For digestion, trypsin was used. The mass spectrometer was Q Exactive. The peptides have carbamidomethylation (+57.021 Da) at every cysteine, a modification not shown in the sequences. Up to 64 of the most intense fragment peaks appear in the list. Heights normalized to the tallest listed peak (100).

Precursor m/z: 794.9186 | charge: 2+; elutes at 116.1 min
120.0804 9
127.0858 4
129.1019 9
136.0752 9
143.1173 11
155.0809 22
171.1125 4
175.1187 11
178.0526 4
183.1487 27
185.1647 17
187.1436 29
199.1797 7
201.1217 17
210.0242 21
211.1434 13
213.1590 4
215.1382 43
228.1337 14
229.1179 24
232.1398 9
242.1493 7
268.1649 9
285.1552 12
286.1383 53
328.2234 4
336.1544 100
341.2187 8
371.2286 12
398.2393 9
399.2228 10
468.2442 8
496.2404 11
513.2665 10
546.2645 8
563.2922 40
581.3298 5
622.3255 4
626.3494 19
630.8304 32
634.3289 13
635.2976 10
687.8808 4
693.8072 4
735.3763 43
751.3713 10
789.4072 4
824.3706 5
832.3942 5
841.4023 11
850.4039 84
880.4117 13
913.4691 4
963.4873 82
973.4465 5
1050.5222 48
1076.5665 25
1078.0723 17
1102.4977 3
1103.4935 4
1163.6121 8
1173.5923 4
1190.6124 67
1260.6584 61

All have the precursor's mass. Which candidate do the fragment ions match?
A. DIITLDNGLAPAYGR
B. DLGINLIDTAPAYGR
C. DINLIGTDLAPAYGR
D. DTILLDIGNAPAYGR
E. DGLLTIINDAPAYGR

B.

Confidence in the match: 99%
Peak labels:
imm. Y	136.08
int(LG-CO)	143.12
int(LG)	171.11
y1+	175.12
a2+	201.12
int(IN)	228.13
b2+	229.12
y2+	232.14
int(GIN)	285.16
b3+	286.14
int(INL)	341.22
a4+	371.23
int(LGIN)	398.24
b4+	399.22
b5-NH3+	496.24
b5+	513.27
y5-NH3+	546.26
y5+	563.29
b6+	626.35
y6+	634.33
y7+	735.38
y8-H2O+	832.39
y8+	850.40
y9+	963.49
y10+	1076.57
y11-NH3+	1173.59
y11+	1190.61
Apparently also in the isolation window: TLLPIGLEEQYGVR/2 at m/z 794.44, with b2+ 215.14, b3+ 328.22, y5+ 622.33, y6+ 751.37, y7+ 880.41, y9+ 1050.52, y11+ 1260.66